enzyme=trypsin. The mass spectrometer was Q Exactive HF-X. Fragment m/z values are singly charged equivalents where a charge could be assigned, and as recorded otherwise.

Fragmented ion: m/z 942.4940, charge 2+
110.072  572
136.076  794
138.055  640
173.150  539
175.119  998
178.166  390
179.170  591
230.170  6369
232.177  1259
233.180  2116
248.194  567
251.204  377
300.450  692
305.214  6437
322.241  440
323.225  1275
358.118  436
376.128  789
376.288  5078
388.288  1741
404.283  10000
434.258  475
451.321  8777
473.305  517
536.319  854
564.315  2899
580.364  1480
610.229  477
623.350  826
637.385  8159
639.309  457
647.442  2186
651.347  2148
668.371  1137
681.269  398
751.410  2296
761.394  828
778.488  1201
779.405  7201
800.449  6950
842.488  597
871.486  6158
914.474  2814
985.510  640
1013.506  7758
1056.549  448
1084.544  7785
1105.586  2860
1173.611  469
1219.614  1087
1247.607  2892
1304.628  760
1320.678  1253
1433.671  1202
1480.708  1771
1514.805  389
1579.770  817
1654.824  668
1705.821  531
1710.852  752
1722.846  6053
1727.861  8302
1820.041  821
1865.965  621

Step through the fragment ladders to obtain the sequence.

The precursor ion (m/z 942.4940, charge 2+) has a neutral mass of 1882.973 Da.

Here is the y series, read from the C-terminus and starting from water plus a proton (19.018):
y1 451.321: +432.303 = K(+304.21)
y2 580.364: +129.043 = E
y3 637.385: +57.021 = G
y4 800.449: +163.064 = Y
y5 871.486: +71.037 = A
y7 1105.586: +234.100 = a mass that would fit A + Y, or F + S, or H + P
y9 1320.678: +215.092 = a mass that would fit N + T, or Q + S
y10 1480.708: +160.030 = C(+57.02)
End of the y ladder to MH+: 403.27 = V with the terminal +304.21

The b ladder begins at 1.007 (a proton) and is read from the N-terminus:
b1 404.283: +403.276 = V with the terminal +304.21
b2 564.315: +160.032 = C(+57.02)
b3 651.347: +87.032 = S
b4 779.405: +128.058 = Q
b6 1013.506: +234.101 = a mass that would fit A + Y, or F + S, or H + P
b7 1084.544: +71.038 = A
b8 1247.607: +163.063 = Y
b9 1304.628: +57.021 = G
b10 1433.671: +129.043 = E
Mass difference, last b ion to MH+ minus H2O: 432.30 = K(+304.21)

Reading, N- to C-terminus: [TMTpro]-VC[Carbamidomethyl]SQ<gap 234.101>AYGEK[TMTpro] (unresolved stretches are given as masses).

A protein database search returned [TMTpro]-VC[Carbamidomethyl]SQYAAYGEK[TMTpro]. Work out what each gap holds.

YA accounts for the 234.101 gap (calc. 234.100).
Whole peptide: calculated 1882.974 Da, measured 1882.973.

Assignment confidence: 99%
Interpreted peaks: immonium Y (136.076); whole tag (305.214); internal C[Carbamidomethyl]SQ-H2O (358.118); internal C[Carbamidomethyl]SQ (376.128); a1 (376.288); b1 (404.283); y1 (451.321); a2 (536.319); b2 (564.315); y2 (580.364); a3 (623.350); y3 (637.385); b3 (651.347); a4 (751.410); b4-H2O (761.394); b4 (779.405); y4 (800.449); y5 (871.486); a6 (985.510); b6 (1013.506); a7 (1056.549); b7 (1084.544); y7 (1105.586); a8 (1219.614); b8 (1247.607); b9 (1304.628); y9 (1320.678); b10 (1433.671); y10 (1480.708)